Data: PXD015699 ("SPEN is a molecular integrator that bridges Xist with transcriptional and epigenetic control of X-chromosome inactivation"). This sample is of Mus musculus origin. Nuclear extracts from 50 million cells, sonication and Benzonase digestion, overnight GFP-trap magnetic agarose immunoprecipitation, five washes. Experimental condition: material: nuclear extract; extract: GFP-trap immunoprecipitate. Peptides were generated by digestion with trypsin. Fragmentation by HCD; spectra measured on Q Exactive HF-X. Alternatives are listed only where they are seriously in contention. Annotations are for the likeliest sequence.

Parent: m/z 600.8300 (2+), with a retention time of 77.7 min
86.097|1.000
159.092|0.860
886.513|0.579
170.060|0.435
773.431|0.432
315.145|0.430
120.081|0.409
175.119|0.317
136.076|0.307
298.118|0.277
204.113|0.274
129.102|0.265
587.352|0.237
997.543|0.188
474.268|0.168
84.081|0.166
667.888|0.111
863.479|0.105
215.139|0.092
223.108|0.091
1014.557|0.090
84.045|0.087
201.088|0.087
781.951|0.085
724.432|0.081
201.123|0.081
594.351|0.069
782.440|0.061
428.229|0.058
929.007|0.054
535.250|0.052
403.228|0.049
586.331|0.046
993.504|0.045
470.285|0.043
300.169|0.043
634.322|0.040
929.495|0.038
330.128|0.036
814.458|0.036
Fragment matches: 175.119 is y1; 403.228 is y3; 474.268 is y4; 587.352 is y5; 773.431 is y6; 886.513 is y7; 315.145 is b2; 428.229 is b3; 997.543 is y8-NH3; 298.118 is b2-NH3; 300.169 is IW internal; 84.045 is immonium E-H2O; 86.097 is immonium L/I; 159.092 is immonium W
Top candidate: WQIWLAVER (99%)
Modifications: none
Molecular formula: C58H85N15O13
Cleavages seen: 6 of 8
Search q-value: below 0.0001
Protein match: Nuclear exosome regulator NRDE2 (Nrde2, Q80XC6)
Location: 586-594
Protein's organism: Mus musculus